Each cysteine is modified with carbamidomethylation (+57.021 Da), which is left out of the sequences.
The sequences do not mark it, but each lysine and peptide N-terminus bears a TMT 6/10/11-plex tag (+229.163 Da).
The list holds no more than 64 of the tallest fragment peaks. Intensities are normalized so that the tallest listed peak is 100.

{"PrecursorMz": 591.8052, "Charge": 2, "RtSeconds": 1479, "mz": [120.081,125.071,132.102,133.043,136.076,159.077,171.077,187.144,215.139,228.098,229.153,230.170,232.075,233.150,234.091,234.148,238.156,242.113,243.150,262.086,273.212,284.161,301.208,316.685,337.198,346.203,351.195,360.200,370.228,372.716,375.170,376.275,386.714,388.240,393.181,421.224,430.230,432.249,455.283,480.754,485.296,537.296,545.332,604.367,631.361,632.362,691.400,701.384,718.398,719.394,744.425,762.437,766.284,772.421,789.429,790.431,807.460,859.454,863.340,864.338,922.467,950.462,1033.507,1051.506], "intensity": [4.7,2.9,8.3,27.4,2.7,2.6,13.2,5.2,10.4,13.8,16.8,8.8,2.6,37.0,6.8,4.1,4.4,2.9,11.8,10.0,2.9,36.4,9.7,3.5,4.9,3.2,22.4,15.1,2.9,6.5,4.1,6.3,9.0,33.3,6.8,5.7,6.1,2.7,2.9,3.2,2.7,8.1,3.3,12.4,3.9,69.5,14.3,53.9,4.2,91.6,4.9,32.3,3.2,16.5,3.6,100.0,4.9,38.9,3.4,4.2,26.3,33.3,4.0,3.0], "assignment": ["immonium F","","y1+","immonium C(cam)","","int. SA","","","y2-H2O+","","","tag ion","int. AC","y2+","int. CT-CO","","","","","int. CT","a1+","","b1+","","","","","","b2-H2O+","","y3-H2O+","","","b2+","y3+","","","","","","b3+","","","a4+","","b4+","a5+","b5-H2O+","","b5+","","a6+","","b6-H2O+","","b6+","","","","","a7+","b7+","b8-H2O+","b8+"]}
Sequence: ASPFSACTL (0.99)
Modified residues: only the fixed ones; Theoretical neutral mass: 1181.5954 Da; Error: +0.4 ppm; Bonds covered: 8 of 8; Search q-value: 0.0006; Neutral mass: 1181.596 Da; Peptide ends: one end was not made by the enzyme

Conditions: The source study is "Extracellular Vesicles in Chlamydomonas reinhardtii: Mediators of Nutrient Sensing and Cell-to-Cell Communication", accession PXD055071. Sample organism: Chlamydomonas reinhardtii. The digestion used trypsin. Instrument = Orbitrap Fusion; fragmentation = HCD.